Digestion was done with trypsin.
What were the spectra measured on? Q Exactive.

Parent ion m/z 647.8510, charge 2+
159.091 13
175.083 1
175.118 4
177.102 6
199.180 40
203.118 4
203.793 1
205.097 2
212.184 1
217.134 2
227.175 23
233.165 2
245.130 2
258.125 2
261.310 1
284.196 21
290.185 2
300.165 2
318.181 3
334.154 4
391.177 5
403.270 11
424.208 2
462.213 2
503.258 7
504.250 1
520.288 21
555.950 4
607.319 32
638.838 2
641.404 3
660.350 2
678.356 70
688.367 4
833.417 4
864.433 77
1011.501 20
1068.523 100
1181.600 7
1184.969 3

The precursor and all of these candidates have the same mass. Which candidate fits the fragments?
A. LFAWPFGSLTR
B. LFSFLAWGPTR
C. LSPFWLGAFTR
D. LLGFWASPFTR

Choose D, LLGFWASPFTR.

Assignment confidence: high
Fragment ions: 159.09 W immonium; 175.12 y1; 177.10 int GF-CO; 199.18 a2; 205.10 int GF; 217.13 int PF-CO; 227.18 b2; 245.13 int PF; 258.13 int WA; 284.20 b3; 318.18 int LGF; 334.15 int FW; 391.18 int GFW; 424.21 y7-NH3^2; 462.21 int GFWA; 503.26 y4-NH3; 520.29 y4; 607.32 y5; 638.84 precursor-H2O^2; 660.35 y6-H2O; 678.36 y6; 864.43 y7; 1011.50 y8; 1068.52 y9; 1181.60 y10